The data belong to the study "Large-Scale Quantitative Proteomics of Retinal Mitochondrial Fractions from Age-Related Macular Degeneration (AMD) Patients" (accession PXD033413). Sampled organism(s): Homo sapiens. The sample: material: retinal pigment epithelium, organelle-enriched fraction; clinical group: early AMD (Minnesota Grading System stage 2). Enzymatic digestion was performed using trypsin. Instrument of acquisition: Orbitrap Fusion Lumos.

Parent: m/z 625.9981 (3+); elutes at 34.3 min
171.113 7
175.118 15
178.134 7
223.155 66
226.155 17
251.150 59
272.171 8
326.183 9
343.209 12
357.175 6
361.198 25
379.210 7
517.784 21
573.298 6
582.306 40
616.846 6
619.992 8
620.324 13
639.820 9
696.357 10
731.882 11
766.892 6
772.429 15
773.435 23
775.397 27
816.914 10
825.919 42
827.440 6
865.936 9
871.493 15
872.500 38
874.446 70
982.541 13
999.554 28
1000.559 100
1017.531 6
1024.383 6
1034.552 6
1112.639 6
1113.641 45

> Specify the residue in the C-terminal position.
Arginine [R].

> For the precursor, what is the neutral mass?
M = (m/z − 1.00728) × 3 = 1874.972 Da.

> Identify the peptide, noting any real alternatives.
1. KPTSALDEPVSHWRPR (firm)

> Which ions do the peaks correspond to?
* 175.12 = y1
* 272.17 = y2
* 517.78 = y8^2+
* 582.31 = y9^2+
* 639.82 = y10^2+
* 696.36 = y11^2+
* 731.88 = y12^2+
* 775.40 = y13^2+
* 825.92 = y14^2+
* 874.45 = y15^2+
* 226.16 = b2
* 1017.53 = y8-NH3
* 573.30 = y9-H2O^2+
* 816.91 = y14-H2O^2+
* 865.94 = y15-NH3^2+
* 619.99 = parent-H2O^3+
* 620.32 = parent-NH3^3+
* 357.18 = internal-PTSA

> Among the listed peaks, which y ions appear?
y1, y2, y8, y9, y10, y11, y12, y13, y14 and y15.

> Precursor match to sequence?
Compared with the calculated m/z (625.9990), the error amounts to -1.4 ppm.

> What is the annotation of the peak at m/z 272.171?
Ion: y2. m/z: 272.171. Corresponds to the last 2 residues (PR), charge 1+.

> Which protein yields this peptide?
Lipid scramblase CLPTM1L (CLPTM1L, Q96KA5), residues 158 to 173.